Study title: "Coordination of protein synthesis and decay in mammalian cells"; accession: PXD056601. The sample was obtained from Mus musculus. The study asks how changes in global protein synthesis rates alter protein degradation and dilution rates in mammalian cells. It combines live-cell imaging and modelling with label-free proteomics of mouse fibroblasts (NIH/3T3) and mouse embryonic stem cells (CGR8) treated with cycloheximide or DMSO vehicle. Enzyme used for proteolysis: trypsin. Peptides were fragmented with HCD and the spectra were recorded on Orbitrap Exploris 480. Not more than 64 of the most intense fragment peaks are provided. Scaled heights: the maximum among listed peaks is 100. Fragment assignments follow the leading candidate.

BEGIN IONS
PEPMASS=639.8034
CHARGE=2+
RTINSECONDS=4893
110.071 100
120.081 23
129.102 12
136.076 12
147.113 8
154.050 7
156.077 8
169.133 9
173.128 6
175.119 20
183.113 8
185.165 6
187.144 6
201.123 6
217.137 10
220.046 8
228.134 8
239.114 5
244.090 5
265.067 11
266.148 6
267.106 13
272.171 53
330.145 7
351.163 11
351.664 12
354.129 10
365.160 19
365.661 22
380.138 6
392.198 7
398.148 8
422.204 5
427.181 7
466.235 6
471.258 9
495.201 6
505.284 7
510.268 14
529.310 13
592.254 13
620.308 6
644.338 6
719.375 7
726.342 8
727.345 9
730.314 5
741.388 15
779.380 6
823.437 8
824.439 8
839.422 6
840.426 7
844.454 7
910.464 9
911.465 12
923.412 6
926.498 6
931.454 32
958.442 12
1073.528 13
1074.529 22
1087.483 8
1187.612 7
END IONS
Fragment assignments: 129.102 is y1-H2O, 147.113 is y1, 173.128 is a2, 183.113 is b2-H2O, 201.123 is b2, 330.145 is b3-H2O, 392.198 is y3, 466.235 is y8 2+, 505.284 is y4, 620.308 is y5, 719.375 is y6, 931.454 is y8
First choice: ISM[Oxidation]PDVDLNMK
Estimated probability: 90%
PTMs: oxidation on M3 | Elemental formula: C53H91N13O19S2 | Error: -5.7 ppm | Backbone bonds with an ion: 7 of 10 | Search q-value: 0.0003 | Protein's organism: Mus musculus | Neutral mass: 1277.592 Da | Residues whose order the peaks leave open: I1-S2, P4-D5, N9-M10
Likely also present: HEMPPHIYAITDTAYR, charge 3, m/z 638.98; its peaks: 175.119 is y1, 398.148 is b3, 495.201 is b4, 510.268 is y4, 592.254 is b5, 726.342 is y6, 839.422 is y7, 910.464 is y8, 1073.528 is y9